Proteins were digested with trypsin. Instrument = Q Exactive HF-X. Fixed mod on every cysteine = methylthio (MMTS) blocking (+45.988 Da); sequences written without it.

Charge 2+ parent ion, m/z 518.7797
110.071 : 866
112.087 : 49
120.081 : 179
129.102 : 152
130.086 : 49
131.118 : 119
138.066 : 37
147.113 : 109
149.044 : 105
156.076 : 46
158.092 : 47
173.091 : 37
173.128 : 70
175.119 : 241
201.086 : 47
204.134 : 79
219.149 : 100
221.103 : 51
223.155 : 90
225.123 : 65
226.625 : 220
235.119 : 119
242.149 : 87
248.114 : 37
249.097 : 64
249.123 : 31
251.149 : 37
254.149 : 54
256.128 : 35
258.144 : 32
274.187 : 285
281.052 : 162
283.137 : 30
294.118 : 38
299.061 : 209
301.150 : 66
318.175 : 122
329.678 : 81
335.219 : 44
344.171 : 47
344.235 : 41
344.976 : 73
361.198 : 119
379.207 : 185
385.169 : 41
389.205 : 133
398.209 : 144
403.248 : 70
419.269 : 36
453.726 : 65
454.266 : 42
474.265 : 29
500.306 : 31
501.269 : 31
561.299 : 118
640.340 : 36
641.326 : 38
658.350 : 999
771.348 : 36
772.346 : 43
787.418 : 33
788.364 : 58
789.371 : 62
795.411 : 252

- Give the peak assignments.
  175.119: y1 +R, 274.187: y2 +V, 474.265: y4 +AE, 561.299: y5 +S, 658.350: y6 +P, 329.678: y6++, 795.411: y7 +H, 398.209: y7++, 242.149: b2 +LQ, 379.207: b3 +H, 158.092: y1-NH3, 640.340: y6-H2O, 641.326: y6-NH3, 389.205: y7-H2O++, 453.726: y8-NH3++, 225.123: b2-NH3, 361.198: b3-H2O, 173.091: int(AE-CO), 201.086: int(AE), 235.119: int(HP), 256.128: int(PSA), 385.169: int(PSAE), 110.071: imm H, 112.087: imm R-NH3

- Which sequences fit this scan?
  LQHPSAEVR
Assignment confidence: 99%

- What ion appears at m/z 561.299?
  m/z 561.299 is assigned as y5, that is, the last 5 residues (SAEVR), charge 1+.